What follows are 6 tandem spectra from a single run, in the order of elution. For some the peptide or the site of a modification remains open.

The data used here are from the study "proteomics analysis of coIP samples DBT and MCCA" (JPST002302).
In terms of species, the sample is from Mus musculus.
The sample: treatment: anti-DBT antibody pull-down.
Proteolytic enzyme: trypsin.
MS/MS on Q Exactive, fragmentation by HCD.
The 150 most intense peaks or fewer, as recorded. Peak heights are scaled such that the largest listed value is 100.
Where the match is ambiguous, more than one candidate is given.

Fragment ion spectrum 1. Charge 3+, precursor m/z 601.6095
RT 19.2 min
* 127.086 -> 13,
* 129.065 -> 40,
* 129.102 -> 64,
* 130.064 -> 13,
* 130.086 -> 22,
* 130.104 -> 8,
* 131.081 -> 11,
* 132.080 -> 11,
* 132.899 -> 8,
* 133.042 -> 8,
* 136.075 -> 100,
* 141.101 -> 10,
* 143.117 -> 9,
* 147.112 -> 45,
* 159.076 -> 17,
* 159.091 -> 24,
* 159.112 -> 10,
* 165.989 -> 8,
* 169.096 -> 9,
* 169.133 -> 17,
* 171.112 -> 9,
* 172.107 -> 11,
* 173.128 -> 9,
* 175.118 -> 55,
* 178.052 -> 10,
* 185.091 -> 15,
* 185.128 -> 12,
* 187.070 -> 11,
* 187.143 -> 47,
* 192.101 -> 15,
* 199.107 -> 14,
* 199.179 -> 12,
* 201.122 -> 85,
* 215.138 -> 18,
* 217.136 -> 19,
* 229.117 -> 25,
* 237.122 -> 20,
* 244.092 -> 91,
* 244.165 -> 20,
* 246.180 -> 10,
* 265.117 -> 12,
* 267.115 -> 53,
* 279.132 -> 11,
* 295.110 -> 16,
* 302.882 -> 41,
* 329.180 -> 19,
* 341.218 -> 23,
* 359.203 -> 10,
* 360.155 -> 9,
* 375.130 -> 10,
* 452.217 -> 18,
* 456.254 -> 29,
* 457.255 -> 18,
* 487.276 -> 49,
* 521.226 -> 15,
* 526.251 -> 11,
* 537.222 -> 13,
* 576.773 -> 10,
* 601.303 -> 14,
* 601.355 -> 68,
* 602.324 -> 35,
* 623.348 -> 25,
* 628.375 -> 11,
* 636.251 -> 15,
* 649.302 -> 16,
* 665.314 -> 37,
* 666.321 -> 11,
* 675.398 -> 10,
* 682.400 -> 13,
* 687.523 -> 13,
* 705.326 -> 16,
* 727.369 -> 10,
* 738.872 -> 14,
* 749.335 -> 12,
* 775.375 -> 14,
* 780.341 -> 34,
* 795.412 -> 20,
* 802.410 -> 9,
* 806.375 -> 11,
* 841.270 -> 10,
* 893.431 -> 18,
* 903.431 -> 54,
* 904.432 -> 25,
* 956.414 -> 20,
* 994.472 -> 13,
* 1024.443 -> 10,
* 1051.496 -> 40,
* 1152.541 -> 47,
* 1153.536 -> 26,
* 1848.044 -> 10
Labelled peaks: 147.112 is y_1 | 665.314 is y_4 | 780.341 is y_5 | 893.431 is y_6 | 994.472 is y_7 | 1051.496 is y_8 | 526.251 is y_8^2 | 1152.541 is y_9 | 576.773 is y_9^2 | 129.065 is b_2 | 244.092 is b_3 | 129.102 is y_1-H2O | 130.086 is y_1-NH3 | 487.276 is y_3-H2O | 649.302 is y_10-H2O^2 | 360.155 is internal DIM | 133.042 is imm(C(cam)) | 136.075 is imm(Y) | 159.091 is imm(W) | 130.104 is y_1-H2O iso1 | 666.321 is y_4 iso1 | 1153.536 is y_9 iso1
Possible peptides: {"GADIMYTGTLDC(cam)W(ox)RK": "likely, 75%"}
Neutral mass: 1801.807 Da

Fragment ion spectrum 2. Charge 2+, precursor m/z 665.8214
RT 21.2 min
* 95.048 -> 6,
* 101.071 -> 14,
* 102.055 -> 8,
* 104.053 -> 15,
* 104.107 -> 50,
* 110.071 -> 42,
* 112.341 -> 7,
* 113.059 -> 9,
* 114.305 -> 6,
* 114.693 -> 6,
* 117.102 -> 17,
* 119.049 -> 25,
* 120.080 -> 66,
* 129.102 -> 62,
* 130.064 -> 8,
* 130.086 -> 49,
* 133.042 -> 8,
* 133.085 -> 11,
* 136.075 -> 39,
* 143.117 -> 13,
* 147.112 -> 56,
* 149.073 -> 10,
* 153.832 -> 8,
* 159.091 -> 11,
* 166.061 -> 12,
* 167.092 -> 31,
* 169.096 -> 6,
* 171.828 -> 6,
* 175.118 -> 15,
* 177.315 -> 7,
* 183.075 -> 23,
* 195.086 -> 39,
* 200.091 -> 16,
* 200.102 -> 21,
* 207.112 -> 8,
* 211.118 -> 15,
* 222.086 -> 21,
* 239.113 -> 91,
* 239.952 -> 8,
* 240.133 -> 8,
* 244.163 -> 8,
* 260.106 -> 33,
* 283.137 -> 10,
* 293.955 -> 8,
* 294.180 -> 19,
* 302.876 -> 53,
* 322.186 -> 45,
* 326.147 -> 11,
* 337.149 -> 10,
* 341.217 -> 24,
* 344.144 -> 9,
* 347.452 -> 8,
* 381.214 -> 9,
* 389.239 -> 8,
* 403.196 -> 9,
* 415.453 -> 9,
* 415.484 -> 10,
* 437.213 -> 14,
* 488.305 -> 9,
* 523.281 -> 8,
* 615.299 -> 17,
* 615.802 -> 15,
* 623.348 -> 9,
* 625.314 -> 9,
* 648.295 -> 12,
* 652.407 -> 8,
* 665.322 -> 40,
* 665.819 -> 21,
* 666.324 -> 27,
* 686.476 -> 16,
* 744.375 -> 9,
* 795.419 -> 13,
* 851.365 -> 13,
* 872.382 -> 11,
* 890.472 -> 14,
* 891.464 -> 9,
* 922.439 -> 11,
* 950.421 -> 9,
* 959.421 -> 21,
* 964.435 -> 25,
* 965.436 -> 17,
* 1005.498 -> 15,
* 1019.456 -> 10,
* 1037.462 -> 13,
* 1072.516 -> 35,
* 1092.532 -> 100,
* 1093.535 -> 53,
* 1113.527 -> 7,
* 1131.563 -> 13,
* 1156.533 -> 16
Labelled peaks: 147.112 is y_1 | 294.180 is y_2 | 381.214 is y_3 | 1005.498 is y_8 | 1092.532 is y_9 | 615.299 is y_10^2 | 239.113 is b_2 | 326.147 is b_3 | 851.365 is b_7 | 1037.462 is b_9 | 129.102 is y_1-H2O | 130.086 is y_1-NH3 | 1019.456 is b_9-H2O | 211.118 is a_2 | 665.819 is parent^2 | 101.071 is imm(Q) | 110.071 is imm(H) | 120.080 is imm(F) | 615.802 is y_10^2 iso1 | 666.324 is parent^2 iso1 | 1093.535 is y_9 iso1
Possible peptides: {"THSDQFLVSFK + a sodium ion in place of a proton (+21.982 Da) (site open)": "probable, 90%"}
Neutral mass: 1329.628 Da

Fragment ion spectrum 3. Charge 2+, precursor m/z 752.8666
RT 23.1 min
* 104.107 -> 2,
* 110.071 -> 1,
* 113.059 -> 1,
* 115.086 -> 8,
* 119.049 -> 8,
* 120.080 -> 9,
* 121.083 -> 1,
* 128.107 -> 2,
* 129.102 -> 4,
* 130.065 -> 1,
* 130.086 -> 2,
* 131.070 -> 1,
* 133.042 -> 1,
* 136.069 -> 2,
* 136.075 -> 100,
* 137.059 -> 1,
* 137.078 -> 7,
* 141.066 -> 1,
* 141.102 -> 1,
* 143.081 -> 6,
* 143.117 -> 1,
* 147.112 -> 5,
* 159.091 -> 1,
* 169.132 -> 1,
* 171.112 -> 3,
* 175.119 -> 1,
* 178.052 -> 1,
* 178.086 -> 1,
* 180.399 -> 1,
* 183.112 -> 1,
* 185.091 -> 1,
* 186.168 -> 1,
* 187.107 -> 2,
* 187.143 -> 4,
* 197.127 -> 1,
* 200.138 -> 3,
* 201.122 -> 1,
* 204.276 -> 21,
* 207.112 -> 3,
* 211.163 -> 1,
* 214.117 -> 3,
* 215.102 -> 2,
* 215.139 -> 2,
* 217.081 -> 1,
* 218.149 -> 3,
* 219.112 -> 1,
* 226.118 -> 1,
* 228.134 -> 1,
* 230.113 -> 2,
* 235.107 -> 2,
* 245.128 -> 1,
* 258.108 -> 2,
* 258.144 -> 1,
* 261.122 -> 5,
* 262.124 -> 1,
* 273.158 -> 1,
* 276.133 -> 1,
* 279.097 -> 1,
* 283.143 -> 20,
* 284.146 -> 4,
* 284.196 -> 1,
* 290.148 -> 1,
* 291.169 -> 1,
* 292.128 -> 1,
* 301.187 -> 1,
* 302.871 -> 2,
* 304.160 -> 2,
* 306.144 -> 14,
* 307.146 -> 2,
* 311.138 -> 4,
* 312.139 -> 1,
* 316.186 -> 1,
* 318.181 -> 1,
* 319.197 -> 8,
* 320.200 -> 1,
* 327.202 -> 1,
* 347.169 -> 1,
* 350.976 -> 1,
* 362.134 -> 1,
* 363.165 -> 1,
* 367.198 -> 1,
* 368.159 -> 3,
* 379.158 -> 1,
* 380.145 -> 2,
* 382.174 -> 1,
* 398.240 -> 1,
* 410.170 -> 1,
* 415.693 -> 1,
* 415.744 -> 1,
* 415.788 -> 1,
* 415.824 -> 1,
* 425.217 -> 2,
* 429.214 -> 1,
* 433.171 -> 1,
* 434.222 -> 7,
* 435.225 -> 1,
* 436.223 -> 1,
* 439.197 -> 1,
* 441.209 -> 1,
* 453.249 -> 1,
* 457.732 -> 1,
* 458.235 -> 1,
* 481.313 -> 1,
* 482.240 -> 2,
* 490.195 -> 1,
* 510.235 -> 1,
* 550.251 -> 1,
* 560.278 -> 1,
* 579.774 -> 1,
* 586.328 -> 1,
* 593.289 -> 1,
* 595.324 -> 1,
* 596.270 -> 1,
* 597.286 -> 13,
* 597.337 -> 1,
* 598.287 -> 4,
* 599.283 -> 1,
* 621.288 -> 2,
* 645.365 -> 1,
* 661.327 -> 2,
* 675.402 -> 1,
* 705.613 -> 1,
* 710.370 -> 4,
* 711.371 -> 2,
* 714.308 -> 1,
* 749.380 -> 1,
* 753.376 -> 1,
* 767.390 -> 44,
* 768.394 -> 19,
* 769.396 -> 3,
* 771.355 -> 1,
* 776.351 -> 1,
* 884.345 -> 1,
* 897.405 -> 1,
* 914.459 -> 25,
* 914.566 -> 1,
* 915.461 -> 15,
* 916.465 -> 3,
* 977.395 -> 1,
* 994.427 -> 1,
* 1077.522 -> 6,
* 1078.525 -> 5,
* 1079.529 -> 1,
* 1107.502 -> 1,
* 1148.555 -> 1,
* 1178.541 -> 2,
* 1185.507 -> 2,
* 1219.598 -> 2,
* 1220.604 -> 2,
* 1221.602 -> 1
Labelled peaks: 175.119 is y_1 | 304.160 is y_2 | 560.278 is y_5 | 661.327 is y_6 | 776.351 is y_7 | 994.427 is y_8 | 1107.502 is y_9 | 1178.541 is y_10 | 214.117 is b_2 | 327.202 is b_3 | 398.240 is b_4 | 977.395 is y_8-NH3 | 159.091 is imm(W)
Possible peptides: {"VNLAIW(diox)DTAGQER": "possible, 40%"}
Neutral mass: 1503.719 Da

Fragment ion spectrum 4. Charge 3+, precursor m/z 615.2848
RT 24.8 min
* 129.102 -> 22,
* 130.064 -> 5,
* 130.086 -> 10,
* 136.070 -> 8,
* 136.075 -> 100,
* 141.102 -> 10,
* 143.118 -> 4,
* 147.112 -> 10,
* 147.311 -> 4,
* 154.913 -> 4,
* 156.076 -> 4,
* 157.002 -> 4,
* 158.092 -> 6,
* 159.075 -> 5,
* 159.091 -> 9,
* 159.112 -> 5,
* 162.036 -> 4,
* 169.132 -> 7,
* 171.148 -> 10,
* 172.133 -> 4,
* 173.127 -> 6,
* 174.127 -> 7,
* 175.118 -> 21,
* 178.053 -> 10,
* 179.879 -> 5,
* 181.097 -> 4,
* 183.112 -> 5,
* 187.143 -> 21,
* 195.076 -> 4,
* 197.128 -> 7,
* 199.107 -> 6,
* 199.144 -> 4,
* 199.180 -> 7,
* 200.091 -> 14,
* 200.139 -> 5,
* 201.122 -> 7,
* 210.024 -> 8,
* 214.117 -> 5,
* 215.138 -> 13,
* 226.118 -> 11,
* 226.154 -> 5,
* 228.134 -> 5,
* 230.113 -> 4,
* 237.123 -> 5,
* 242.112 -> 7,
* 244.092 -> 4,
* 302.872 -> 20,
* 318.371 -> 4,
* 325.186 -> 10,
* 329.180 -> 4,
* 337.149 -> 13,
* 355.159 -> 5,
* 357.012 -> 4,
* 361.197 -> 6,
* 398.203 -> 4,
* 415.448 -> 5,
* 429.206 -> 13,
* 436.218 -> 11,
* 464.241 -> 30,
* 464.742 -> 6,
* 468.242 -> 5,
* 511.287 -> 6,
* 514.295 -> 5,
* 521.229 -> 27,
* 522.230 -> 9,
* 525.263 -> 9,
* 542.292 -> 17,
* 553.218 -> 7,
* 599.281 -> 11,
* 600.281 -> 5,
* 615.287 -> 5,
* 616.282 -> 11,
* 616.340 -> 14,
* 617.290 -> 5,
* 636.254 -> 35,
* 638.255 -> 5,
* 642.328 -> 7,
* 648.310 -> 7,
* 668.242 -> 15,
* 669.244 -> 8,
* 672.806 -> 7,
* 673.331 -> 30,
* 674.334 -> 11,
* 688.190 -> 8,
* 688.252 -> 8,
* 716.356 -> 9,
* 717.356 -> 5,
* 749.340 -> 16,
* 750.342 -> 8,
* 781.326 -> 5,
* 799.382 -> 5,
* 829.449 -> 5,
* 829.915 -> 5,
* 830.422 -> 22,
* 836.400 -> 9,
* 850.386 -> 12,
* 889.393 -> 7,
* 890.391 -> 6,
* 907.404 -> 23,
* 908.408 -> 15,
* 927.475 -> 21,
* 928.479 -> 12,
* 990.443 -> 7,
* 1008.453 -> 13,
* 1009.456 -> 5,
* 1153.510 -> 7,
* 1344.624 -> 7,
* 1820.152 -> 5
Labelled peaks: 175.118 is y_1 | 361.197 is y_2 | 521.229 is y_3 | 636.254 is y_4 | 749.340 is y_5 | 850.386 is y_6 | 907.404 is y_7 | 1008.453 is y_8 | 429.206 is b_4 | 542.292 is b_5 | 673.331 is b_6 | 836.400 is b_7 | 158.092 is y_1-NH3 | 889.393 is y_7-H2O | 990.443 is y_8-H2O | 1153.510 is y_9-H2O | 226.118 is b_2-NH3 | 525.263 is b_5-NH3 | 514.295 is a_5 | 615.287 is parent^3 | 244.092 is internal GAD | 136.075 is imm(Y) | 159.091 is imm(W) | 522.230 is y_3 iso1 | 674.334 is b_6 iso1 | 750.342 is y_5 iso1 | 890.391 is y_7-H2O iso1 | 908.408 is y_7 iso1 | 1009.456 is y_8 iso1
Possible peptides: {"K(cam)GADIMYTGTLDC(cam)WR": "possible, 55%", "KGAD(cam)IMYTGTLDC(cam)WR": "unlikely, 15%"}
Positional isomers that this scan does not fully resolve.
Neutral mass: 1842.833 Da

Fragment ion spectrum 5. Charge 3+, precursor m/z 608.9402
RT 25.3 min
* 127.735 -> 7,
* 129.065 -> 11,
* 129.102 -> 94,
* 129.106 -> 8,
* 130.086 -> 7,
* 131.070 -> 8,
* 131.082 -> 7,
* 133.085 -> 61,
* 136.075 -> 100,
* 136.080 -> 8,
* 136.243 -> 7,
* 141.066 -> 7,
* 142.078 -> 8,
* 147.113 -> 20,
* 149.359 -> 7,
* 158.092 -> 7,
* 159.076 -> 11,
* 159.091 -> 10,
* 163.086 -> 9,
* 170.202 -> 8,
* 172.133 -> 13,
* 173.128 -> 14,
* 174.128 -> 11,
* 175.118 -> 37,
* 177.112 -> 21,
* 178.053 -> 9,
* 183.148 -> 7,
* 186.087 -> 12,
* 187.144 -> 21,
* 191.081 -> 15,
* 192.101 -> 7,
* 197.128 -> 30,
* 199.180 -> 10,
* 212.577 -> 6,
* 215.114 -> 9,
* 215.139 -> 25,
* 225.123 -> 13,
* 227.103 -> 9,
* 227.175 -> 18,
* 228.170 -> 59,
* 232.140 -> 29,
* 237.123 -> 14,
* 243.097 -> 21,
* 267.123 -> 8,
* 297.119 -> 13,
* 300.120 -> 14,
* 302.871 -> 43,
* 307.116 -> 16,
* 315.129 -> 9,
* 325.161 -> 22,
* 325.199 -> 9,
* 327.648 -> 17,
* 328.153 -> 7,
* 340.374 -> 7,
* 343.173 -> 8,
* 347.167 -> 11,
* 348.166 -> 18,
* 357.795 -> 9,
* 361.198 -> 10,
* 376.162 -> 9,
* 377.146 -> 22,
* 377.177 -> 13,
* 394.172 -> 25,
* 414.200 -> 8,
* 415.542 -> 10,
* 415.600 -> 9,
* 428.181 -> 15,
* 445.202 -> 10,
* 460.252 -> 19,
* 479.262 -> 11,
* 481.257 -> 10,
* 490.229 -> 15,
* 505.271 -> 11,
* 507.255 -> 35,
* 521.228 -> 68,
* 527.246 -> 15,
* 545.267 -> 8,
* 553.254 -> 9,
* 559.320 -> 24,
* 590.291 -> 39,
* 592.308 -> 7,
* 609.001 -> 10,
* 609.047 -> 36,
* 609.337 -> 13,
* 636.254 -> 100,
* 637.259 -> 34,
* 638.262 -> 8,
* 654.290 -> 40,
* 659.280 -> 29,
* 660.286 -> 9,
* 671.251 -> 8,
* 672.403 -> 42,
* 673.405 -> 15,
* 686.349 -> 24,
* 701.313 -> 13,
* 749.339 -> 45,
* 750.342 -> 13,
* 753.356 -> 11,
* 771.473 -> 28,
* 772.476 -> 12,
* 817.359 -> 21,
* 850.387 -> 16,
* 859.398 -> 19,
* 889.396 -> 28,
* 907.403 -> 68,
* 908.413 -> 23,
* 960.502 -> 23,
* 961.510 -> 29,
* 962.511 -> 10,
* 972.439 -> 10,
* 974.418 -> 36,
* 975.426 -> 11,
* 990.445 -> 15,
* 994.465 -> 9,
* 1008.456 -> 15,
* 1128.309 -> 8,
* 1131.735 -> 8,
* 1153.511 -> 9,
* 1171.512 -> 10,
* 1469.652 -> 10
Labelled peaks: 175.118 is y_1 | 361.198 is y_2 | 521.228 is y_3 | 636.254 is y_4 | 749.339 is y_5 | 850.387 is y_6 | 907.403 is y_7 | 1008.456 is y_8 | 1171.512 is y_9 | 394.172 is b_4 | 507.255 is b_5 | 654.290 is b_6 | 327.648 is b_6^2 | 817.359 is b_7 | 158.092 is y_1-NH3 | 889.396 is y_7-H2O | 445.202 is y_7-H2O^2 | 990.445 is y_8-H2O | 1153.511 is y_9-H2O | 376.162 is b_4-H2O | 377.146 is b_4-NH3 | 490.229 is b_5-NH3 | 590.291 is b_6-CH4SO | 753.356 is b_7-CH4SO | 479.262 is a_5 | 136.075 is imm(Y) | 159.091 is imm(W) | 328.153 is b_6^2 iso1 | 637.259 is y_4 iso1 | 638.262 is y_4 iso2 | 750.342 is y_5 iso1 | 908.413 is y_7 iso1
Possible peptides: {"KGADIM(ox)YTGTLDC(cam)WR with a sodium ion in place of a proton (+21.982 Da) (unlocalised)": "probable, 90%"}
Neutral mass: 1823.799 Da

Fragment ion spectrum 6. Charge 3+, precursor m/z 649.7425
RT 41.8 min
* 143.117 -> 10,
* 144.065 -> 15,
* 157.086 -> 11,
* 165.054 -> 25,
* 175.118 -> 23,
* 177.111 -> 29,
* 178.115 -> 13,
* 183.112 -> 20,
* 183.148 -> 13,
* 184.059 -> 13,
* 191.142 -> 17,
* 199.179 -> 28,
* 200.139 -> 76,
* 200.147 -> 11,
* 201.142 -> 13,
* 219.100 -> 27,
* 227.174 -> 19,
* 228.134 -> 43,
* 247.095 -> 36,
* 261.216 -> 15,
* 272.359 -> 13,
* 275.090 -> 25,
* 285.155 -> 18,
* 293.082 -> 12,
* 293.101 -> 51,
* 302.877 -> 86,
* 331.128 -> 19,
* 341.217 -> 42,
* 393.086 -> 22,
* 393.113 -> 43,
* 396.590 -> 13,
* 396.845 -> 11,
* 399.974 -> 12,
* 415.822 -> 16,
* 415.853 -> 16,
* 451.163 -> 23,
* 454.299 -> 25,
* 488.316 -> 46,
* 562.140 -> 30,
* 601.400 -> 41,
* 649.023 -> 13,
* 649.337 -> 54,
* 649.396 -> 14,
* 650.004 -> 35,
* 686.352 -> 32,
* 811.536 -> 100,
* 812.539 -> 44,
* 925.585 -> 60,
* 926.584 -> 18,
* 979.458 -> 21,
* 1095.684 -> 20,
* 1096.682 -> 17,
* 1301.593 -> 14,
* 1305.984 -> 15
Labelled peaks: 175.118 is y_1 | 488.316 is y_4 | 601.400 is y_5 | 811.536 is y_7 | 925.585 is y_8 | 1095.684 is y_10 | 228.134 is b_2 | 341.217 is b_3 | 454.299 is b_4 | 200.139 is a_2 | 285.155 is internal GIN | 201.142 is a_2 iso1 | 812.539 is y_7 iso1 | 926.584 is y_8 iso1 | 1096.682 is y_10 iso1
Possible peptides: {"NLILIAGGVGINPLLSILR at M+1": "confident, 99%"}
Neutral mass: 1946.206 Da (M+1 peak); Residues the ladder does not order: N1-L2, I5-V9, G10-I11, P13-L14, S16-L18